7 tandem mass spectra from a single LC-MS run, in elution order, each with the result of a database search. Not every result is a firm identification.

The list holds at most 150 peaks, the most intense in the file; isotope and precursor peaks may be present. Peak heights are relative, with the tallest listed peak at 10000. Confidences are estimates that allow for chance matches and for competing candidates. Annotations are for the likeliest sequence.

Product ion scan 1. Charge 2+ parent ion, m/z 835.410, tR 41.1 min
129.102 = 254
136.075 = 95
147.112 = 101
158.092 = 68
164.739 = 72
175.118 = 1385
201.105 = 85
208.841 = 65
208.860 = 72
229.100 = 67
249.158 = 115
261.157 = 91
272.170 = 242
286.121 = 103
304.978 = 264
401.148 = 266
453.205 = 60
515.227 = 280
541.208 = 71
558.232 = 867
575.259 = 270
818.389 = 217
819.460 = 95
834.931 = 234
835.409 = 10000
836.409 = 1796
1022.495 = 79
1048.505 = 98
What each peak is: none
Putative peptide: not identified

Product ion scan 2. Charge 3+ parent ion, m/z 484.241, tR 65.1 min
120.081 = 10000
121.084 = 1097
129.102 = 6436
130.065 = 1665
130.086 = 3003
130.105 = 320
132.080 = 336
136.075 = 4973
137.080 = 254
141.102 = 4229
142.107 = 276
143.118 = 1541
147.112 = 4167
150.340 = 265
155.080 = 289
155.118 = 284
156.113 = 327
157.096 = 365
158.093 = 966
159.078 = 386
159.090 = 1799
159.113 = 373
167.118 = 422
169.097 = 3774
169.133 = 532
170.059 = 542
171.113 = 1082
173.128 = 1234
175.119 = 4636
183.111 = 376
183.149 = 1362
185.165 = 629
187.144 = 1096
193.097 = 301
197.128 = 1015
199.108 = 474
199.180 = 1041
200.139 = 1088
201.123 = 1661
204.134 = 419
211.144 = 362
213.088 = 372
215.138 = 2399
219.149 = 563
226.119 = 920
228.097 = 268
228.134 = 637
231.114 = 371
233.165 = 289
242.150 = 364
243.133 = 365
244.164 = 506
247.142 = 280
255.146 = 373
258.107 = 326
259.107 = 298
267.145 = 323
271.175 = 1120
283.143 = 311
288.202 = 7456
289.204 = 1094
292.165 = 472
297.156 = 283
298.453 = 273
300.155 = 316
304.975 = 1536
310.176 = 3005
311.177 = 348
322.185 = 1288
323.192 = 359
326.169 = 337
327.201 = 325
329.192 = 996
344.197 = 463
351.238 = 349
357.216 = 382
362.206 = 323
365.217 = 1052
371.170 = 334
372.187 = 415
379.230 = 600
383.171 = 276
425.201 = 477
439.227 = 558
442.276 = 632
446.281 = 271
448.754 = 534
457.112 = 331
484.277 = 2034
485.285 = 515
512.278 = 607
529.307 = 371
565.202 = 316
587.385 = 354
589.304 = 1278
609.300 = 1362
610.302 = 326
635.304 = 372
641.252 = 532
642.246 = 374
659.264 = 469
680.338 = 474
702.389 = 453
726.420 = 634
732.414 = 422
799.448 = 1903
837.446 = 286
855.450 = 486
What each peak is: none
Putative peptide: none found

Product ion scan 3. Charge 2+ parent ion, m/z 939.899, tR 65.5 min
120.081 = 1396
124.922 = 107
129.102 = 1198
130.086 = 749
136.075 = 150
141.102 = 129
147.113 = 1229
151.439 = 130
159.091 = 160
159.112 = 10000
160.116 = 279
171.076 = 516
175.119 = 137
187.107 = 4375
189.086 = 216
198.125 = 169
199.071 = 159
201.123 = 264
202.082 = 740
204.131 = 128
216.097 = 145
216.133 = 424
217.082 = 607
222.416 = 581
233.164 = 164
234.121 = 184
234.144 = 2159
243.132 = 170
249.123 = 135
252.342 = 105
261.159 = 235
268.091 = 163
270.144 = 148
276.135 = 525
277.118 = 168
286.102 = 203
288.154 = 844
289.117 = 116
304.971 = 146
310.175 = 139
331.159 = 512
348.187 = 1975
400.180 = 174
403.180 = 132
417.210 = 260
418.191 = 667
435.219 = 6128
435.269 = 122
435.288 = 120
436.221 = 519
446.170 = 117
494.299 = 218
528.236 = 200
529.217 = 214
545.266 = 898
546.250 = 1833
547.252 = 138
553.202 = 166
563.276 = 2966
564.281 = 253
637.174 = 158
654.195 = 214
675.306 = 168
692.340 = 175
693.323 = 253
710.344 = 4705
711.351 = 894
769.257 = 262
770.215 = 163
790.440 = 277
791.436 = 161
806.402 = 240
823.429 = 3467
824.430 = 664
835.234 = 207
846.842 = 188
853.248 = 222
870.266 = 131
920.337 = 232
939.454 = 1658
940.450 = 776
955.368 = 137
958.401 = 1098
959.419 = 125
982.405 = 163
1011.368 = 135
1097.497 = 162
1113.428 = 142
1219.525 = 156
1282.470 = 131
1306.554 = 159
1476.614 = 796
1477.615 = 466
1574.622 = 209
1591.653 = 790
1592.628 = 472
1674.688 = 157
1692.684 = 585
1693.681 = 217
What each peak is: none
Putative peptide: no peptide assigned

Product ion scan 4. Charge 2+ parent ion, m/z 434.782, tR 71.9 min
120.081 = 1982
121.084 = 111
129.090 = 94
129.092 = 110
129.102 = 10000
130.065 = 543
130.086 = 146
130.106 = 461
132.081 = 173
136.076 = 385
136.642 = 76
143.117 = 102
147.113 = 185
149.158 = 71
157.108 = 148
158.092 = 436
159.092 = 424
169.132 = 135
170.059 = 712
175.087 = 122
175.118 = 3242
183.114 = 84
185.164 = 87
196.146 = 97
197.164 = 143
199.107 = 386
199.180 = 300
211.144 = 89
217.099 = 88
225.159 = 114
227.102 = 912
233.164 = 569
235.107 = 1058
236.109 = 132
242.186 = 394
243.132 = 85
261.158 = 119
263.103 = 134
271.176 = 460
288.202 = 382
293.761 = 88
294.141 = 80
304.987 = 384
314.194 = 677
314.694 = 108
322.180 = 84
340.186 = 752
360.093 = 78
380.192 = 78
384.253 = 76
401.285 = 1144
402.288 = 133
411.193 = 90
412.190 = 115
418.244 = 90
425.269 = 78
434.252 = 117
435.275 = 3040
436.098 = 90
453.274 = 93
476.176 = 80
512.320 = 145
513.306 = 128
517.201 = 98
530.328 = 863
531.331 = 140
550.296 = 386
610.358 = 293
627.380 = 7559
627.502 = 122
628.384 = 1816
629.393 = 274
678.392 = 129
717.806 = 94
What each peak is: none
Putative peptide: unknown

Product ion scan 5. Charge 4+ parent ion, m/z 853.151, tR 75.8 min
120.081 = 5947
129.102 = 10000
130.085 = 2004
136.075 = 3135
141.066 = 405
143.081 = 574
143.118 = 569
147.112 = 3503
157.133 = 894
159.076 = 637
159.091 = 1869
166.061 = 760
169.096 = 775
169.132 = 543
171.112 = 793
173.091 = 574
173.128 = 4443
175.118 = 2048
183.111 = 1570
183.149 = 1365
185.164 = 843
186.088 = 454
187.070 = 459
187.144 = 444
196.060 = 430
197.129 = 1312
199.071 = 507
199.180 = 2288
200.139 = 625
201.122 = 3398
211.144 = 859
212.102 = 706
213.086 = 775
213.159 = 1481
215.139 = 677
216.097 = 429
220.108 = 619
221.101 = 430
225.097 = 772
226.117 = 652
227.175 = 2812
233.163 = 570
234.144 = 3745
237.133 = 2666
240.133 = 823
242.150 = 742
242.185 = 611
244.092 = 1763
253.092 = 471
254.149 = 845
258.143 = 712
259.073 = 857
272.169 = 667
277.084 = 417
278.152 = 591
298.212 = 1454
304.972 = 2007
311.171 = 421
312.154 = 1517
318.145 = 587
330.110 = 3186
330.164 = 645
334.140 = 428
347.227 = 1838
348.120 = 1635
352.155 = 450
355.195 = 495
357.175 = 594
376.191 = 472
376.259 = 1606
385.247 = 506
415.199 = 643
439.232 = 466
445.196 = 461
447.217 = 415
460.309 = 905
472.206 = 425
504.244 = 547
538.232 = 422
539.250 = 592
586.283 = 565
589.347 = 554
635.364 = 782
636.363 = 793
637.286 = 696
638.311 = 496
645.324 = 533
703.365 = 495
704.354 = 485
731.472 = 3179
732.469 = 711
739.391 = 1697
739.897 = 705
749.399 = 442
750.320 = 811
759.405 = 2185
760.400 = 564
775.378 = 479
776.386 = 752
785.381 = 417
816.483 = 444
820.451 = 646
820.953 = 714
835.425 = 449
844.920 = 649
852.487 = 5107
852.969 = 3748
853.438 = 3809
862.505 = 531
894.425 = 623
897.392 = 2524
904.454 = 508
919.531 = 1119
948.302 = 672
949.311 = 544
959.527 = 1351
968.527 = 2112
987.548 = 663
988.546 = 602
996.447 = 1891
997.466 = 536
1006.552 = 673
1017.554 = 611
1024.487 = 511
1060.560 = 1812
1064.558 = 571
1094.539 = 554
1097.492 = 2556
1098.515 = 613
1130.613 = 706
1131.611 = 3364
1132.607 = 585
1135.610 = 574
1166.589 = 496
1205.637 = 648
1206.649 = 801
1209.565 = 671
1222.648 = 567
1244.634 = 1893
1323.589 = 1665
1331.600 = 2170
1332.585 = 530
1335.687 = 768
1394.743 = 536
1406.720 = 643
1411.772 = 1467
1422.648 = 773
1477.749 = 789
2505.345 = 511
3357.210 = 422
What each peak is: none
Putative peptide: no confident match

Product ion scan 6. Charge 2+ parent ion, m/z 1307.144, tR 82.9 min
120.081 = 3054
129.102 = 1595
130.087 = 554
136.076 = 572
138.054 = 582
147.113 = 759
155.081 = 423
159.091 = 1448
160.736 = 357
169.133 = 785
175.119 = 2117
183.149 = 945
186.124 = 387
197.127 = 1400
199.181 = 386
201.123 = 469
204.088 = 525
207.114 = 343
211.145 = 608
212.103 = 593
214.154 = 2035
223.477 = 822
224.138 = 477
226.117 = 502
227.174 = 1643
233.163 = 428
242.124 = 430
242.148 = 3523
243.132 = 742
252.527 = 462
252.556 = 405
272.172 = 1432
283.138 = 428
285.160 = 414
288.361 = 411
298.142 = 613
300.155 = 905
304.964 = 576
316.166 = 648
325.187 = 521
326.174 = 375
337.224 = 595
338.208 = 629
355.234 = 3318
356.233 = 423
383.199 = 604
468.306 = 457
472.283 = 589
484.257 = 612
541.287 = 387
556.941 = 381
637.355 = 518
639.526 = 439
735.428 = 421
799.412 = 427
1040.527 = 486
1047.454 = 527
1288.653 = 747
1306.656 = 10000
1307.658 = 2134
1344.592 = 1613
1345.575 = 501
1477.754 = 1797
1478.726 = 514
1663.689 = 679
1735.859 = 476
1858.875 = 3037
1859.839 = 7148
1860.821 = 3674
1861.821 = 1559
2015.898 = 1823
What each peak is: none
Putative peptide: not identified

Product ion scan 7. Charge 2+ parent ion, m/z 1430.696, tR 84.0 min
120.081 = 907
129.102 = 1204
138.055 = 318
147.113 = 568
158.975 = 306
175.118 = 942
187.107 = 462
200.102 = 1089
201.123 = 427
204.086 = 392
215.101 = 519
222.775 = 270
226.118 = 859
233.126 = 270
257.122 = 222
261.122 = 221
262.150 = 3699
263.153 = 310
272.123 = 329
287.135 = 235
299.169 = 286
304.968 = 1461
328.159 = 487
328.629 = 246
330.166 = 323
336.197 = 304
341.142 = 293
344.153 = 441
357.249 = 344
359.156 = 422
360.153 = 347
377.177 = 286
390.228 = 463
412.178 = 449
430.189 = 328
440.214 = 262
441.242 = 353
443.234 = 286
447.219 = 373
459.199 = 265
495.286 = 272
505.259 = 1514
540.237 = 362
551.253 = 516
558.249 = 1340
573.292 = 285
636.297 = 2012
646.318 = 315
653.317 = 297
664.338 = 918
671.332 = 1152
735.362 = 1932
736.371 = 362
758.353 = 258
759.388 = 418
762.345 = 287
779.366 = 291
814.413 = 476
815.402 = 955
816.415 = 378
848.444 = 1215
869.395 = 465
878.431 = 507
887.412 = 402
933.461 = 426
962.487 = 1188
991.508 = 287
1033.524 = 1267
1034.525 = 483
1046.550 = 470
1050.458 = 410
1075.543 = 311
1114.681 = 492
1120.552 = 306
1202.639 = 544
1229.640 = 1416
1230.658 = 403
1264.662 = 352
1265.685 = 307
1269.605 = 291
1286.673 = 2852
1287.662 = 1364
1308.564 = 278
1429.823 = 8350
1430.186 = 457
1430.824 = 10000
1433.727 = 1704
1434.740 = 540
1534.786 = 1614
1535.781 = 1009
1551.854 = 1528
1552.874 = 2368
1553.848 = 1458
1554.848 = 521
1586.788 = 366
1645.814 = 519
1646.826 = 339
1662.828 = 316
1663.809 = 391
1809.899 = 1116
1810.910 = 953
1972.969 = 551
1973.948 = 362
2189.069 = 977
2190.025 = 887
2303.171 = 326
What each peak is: none
Putative peptide: no reliable match

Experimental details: In terms of species, the sample is from Mus musculus. The sample: material: male germ cells; fraction: fraction 4. Peptides were produced with trypsin as the protease. The fragmentation method was HCD, and the measurements were made on Q Exactive HF.